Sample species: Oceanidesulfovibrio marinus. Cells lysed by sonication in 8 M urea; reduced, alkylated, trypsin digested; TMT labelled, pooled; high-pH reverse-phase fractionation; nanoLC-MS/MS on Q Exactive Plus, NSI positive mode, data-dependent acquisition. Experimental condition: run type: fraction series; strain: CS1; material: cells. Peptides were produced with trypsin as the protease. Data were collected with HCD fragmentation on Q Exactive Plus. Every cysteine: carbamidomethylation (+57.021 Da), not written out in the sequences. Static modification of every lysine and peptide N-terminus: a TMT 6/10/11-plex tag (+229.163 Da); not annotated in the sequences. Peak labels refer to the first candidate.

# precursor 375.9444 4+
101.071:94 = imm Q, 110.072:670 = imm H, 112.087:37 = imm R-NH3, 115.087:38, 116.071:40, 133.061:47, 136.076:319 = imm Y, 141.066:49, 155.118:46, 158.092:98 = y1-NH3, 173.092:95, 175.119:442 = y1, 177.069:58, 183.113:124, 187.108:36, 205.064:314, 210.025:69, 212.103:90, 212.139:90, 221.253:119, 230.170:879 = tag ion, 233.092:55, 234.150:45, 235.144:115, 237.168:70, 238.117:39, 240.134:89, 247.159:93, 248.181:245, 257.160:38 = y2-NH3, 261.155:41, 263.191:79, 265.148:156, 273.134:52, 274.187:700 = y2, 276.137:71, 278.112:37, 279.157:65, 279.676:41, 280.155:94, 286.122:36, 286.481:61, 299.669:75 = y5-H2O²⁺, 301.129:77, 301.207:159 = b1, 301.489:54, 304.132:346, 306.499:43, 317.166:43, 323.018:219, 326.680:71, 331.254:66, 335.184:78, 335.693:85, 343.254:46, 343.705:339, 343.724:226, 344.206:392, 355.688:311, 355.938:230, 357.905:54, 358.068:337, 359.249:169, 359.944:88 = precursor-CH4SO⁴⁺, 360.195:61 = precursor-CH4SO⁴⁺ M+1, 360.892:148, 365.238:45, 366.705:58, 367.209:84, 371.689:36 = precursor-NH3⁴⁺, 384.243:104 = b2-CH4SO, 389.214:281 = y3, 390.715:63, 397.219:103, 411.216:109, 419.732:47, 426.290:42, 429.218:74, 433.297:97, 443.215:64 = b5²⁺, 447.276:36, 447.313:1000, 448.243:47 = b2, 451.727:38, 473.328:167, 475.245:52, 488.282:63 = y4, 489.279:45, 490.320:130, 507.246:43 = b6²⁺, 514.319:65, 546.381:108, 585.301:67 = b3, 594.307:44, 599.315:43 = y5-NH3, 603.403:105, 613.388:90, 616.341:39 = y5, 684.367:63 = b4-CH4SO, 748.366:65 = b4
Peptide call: AM(+15.99)HYHQVDVR - firm, 99%
Modified residues: oxidation on M2
Formula: C62[13C]4H102N19[15N]O18S
Calculated mass: 1499.7506 Da
Mass error: -1.4 ppm
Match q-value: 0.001
Protein: Malate synthase G (glcB, A0ABX6NK01)
Protein positions: 551-560
Measured neutral mass: 1499.748 Da
Order taken from the database: none